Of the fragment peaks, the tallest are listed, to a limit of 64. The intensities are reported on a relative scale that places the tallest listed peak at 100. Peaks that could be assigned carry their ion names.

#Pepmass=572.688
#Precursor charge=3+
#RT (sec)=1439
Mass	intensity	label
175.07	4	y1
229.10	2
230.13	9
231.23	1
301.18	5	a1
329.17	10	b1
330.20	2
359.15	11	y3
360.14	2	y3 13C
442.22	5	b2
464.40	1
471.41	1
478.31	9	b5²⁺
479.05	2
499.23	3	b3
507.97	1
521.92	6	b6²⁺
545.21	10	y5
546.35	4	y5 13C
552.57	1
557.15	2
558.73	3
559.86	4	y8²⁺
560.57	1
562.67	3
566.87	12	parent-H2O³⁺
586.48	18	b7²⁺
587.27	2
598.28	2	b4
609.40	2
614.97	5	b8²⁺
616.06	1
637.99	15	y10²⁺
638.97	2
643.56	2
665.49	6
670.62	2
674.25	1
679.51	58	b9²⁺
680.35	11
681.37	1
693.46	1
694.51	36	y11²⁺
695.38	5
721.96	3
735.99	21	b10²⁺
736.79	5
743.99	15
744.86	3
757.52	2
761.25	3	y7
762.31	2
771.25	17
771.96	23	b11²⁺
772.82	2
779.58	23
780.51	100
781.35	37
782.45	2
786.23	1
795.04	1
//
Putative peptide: (tmt)-VIGVK(tmt)SEGEIAR [99%]
Molecular formula: C70[13C]8H136N18[15N]2O22
Calculated mass: 1715.0347 Da
Backbone bonds with an ion: 11 of 11
Protein match: Rab GDP dissociation inhibitor beta (GDI2, P50395)
Organism: Homo sapiens
Precursor neutral mass: 1715.042 Da
Order taken from the database: none

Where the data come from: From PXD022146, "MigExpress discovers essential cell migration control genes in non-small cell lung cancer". The sample is from Homo sapiens. Proteomes of 54 non-small cell lung cancer cell lines, classed by measured migration speed, were profiled to find genes whose expression differs between fast- and slow-migrating cells. Cell lines were multiplexed with TMT10plex together with a pooled reference, and each plex was fractionated before LC-MS. Experimental condition: material: cultured cells (cell lysate); medium: RPMI with 10% FBS. Digestion enzyme: trypsin. The fragmentation method was CID, and the measurements were made on Orbitrap Fusion Lumos. Expect fragment mass errors of up to 0.5 m/z.